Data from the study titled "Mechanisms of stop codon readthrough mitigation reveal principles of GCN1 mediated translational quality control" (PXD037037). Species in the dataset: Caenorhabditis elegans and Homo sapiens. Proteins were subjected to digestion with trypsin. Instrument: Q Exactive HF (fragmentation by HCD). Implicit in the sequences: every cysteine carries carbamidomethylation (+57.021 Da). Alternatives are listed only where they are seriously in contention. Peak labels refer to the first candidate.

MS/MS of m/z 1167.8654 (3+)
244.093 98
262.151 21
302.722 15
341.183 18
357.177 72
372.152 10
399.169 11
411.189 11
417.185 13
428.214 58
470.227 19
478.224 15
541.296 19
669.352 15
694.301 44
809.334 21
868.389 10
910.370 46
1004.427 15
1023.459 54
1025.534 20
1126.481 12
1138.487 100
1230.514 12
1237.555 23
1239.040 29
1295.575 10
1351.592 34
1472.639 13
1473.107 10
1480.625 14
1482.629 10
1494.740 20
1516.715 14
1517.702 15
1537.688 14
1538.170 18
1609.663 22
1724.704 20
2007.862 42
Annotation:
- y2 +SR, 262.151
- y4 +SE, 478.224
- y6 +SE, 694.301
- y7 +D, 809.334
- y8 +T, 910.370
- y9 +L, 1023.459
- y10 +D, 1138.487
- y11 +V, 1237.555
- y12 +N, 1351.592
- y13 +E, 1480.625
- y14 +E, 1609.663
- y15 +D, 1724.704
- y17 +PW, 2007.862
- y17^2, 1004.427
- y21^2, 1239.040
- y22^2 +L, 1295.575
- y26^2, 1537.688
- b2 +DQ, 244.093
- b3 +L, 357.177
- b4 +A, 428.214
- b5 +L, 541.296
- b6 +Q, 669.352
- b9 +DQL, 1025.534
- b13, 1494.740
- y21-NH3^2, 1230.514
- y25-NH3^2, 1472.639
- b4-NH3, 411.189
- PDK internal, 341.183
- QDQ internal, 372.152
- PWD internal, 399.169
- PDKE internal, 470.227
Best hit: DQLALQDQLPDKEPWDEENVDLTDSESESR [secure]
Elemental formula: C146H225N39O61
Precursor error: +1.2 ppm
Matched intensity: 89%
Backbone bonds with an ion: 20 of 29
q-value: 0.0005
From protein: Sodium-dependent transporter snf-5 (snf-5, G5EBM5)
Location: 674-703
Taxon: Caenorhabditis elegans
Neutral mass: 3500.574 Da
Order taken from the database: D1-Q2, D7-Q8, P10-E13, P14-W15, S25-E26, S27-E28, S29-R30